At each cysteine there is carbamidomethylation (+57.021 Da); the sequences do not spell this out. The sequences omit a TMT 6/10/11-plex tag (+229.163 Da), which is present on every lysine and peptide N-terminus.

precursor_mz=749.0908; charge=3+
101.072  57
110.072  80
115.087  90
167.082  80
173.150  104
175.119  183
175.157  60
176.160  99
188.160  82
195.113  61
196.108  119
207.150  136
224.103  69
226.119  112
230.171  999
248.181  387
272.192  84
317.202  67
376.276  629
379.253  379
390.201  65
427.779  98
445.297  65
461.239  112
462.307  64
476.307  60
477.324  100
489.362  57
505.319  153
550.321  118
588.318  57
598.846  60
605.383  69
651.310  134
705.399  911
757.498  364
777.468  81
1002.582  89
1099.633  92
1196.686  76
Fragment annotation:
Imm-Q	101.072
whole tag	230.171
b1	317.202
y1	376.276
b3-H3PO4++	379.253
b4-H3PO4++	427.779
b5-H3PO4++	476.307
y2	477.324
y8++	550.321
y9++	598.846
y3	605.383
b3-H3PO4	757.498
y5	777.468
y7	1002.582
y8	1099.633
y9	1196.686
Top candidate: SKT[Phospho]PPPPPQTAQTK
Confidence: 0.98
Calculated mass: 2244.2488 Da
Backbone bonds with an ion: 8 of 13
From protein: Adenomatous polyposis coli protein (APC, P25054)
Residues: 1436-1449
Precursor neutral mass: 2244.251 Da
Order not fixed by the main ion series: K2-P5, P8-Q9, T10-A11

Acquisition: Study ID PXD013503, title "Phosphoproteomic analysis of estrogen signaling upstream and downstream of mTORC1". The sample was sourced from Homo sapiens. Conditions of this sample: strain: MCF-7; material: cells; mixed conditions: estrogen; estrogen plus rapamycin. Spectra from Q Exactive.